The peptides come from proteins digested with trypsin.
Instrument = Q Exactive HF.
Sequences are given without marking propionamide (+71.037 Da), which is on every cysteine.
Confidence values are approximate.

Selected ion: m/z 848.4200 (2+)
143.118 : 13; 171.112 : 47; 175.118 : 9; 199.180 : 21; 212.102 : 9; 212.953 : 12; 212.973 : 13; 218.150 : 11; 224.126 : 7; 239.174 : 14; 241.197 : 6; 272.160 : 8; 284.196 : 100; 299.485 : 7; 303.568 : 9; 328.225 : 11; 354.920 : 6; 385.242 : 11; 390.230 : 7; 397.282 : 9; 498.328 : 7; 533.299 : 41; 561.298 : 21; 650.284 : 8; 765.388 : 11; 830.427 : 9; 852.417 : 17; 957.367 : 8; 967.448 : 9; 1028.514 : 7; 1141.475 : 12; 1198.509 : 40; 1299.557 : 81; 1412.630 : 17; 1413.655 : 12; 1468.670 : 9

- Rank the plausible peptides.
  AVLITGCDSGFGNATAK (confident)

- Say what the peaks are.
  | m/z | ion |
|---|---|
| 218.15 | y2 |
| 390.23 | y4 |
| 561.30 | y6 |
| 765.39 | y8 |
| 852.42 | y9 |
| 967.45 | y10 |
| 1141.48 | y11 |
| 1198.51 | y12 |
| 1299.56 | y13 |
| 650.28 | y13^2 |
| 1412.63 | y14 |
| 171.11 | b2 |
| 284.20 | b3 |
| 397.28 | b4 |
| 498.33 | b5 |
| 143.12 | a2 |
| 272.16 | ITG internal |
| 328.23 | LIT internal |
| 385.24 | LITG internal |

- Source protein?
  11-beta-hydroxysteroid dehydrogenase type 2 (HSD11B2, O77667), residues 84 to 100.